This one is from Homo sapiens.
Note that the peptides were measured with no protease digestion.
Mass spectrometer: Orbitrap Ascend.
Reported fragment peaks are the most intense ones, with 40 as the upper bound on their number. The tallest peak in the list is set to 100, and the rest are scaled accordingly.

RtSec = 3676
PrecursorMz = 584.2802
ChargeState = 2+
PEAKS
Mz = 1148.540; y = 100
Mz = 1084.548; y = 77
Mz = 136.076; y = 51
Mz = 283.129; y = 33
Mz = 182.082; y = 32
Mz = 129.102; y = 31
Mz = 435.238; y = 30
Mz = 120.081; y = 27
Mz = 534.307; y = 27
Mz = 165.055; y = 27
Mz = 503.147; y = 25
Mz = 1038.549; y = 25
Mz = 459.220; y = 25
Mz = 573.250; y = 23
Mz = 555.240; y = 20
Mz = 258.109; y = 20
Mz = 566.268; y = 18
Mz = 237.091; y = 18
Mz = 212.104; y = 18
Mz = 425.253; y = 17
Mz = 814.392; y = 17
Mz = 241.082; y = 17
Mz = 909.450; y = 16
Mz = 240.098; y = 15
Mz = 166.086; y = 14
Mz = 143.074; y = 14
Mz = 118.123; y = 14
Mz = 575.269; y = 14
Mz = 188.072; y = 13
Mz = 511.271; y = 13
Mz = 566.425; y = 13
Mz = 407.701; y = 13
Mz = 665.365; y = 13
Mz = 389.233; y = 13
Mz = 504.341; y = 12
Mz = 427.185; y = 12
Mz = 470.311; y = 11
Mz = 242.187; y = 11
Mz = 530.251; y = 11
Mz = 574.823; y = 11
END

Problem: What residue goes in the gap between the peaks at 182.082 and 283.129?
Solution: The gap is 101.047, which matches threonine (T), residue mass 101.048.

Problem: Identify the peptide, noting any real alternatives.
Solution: QEVSELQATY
Assignment confidence: confident

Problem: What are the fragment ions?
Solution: 182.082 (y1) | 283.129 (y2) | 258.109 (b2) | 573.250 (b5) | 814.392 (b7) | 240.098 (b2-H2O) | 241.082 (b2-NH3) | 427.185 (b4-NH3) | 555.240 (b5-H2O) | 575.269 (parent-H2O(2+)) | 136.076 (immonium Y)

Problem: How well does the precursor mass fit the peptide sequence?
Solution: Theoretical m/z 584.2800; mass error +0.3 ppm.

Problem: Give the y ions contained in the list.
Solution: y1 and y2.

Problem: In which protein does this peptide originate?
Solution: Activating signal cointegrator 1 (TRIP4, Q15650), residues 479 to 488.

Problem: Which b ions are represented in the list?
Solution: b2, b5 and b7.